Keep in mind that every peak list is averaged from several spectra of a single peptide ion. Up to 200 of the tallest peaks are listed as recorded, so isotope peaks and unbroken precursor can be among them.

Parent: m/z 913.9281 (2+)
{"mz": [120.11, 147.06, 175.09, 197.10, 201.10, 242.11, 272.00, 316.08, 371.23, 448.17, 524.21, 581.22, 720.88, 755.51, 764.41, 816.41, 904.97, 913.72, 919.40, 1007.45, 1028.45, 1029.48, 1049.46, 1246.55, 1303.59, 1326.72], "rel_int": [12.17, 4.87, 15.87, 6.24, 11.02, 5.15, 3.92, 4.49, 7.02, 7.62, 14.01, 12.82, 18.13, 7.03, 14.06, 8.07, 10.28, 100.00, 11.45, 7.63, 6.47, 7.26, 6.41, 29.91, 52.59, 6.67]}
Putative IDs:
* ALDSHGPTEVWGELC[Carbamidomethyl]R, 0.99
Modified residues: carbamidomethylation on C15; Chemical formula: C78H119N23O26S; Share of listed intensity explained: 52%; Bond coverage: 8 of 15; Residues whose order the peaks leave open: A1-D3, P7-E9, W11-E13, L14-C15
Annotation: y1 = 175.09, y3 = 448.17, y7 = 919.40, y10 = 1246.55, y11 = 1303.59, y12(2+) = 720.88, y13(2+) = 764.41, b5 = 524.21, b6 = 581.22, b10 = 1007.45, y13-H2O(2+) = 755.51, a3 = 272.00, precursor-H2O(2+) = 904.97

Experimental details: The specimen is from Zea mays. Peptide fragmentation: HCD. Fragment tolerance: 0.5 m/z.